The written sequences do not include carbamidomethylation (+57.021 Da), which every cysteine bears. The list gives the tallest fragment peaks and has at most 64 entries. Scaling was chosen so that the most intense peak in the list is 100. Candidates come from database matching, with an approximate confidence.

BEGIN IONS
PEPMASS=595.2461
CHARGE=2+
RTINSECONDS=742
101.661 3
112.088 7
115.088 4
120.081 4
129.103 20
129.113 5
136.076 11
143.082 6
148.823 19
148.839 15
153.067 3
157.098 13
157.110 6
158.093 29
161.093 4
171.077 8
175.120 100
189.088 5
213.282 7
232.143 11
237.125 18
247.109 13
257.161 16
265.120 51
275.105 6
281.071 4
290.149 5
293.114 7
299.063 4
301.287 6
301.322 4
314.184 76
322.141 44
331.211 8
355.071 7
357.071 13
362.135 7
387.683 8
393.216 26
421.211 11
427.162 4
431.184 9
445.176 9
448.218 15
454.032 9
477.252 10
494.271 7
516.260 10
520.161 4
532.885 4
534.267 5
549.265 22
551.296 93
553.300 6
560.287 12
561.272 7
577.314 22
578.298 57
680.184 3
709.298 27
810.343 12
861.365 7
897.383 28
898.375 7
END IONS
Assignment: EYSTCTSEGR (99%)
Intensity explained: 35%
Taxon: Homo sapiens
Precursor neutral mass: 1188.478 Da
Matched peaks: 175.120 is y1 | 232.143 is y2 | 448.218 is y4 | 549.265 is y5 | 709.298 is y6 | 810.343 is y7 | 897.383 is y8 | 293.114 is b2 | 157.110 is y1-H2O | 158.093 is y1-NH3 | 431.184 is y4-NH3 | 275.105 is b2-H2O | 362.135 is b3-H2O | 265.120 is a2 | 112.088 is R-NH3 immonium | 129.113 is R immonium | 136.076 is Y immonium

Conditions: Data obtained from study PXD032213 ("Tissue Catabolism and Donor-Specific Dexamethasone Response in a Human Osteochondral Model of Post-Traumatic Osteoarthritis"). Sample species: Homo sapiens. Conditions of this sample: material: explant culture medium; clinical group: normal (Collins grade 0-1); treatment: mechanical injury + TNF-alpha/IL-6/sIL-6R; dose: 60% strain impact; 25 ng/mL TNF-alpha + 50 ng/mL IL-6 + 250 ng/mL sIL-6R; time: pooled medium days 3-21; medium: low-glucose phenol red-free DMEM. Digest: trypsin. Fragmentation: HCD; instrument: Q Exactive HF-X.